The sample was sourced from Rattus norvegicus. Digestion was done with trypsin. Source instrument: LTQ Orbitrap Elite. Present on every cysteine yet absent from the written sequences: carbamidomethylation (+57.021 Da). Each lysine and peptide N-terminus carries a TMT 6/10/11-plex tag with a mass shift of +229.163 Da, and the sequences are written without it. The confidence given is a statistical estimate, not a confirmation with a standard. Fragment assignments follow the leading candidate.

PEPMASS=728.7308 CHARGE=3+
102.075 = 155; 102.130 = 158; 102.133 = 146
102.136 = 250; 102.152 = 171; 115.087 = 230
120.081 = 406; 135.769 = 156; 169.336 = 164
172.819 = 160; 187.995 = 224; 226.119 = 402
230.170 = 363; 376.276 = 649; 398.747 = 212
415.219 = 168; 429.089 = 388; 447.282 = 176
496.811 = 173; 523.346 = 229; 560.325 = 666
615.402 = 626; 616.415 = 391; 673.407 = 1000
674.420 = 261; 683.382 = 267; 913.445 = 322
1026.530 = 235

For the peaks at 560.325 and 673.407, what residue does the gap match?
The observed gap, 113.082, agrees with the residue mass of leucine or isoleucine (L/I), 113.084.

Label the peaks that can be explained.
376.276 = y1 | 523.346 = y2 | 683.382 = y3 | 913.445 = y5 | 1026.530 = y6 | 560.325 = b3 | 673.407 = b4 | 226.119 = PQ internal | 120.081 = F immonium | 230.170 = whole tag

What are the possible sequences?
* TTQIPQFLLDDCFK (confidence 99%)

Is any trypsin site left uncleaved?
Zero missed sites.

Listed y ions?
y1, y2, y3, y5 and y6.

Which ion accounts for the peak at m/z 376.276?
m/z 376.276 represents y1, namely the last residue (K), charge 1+.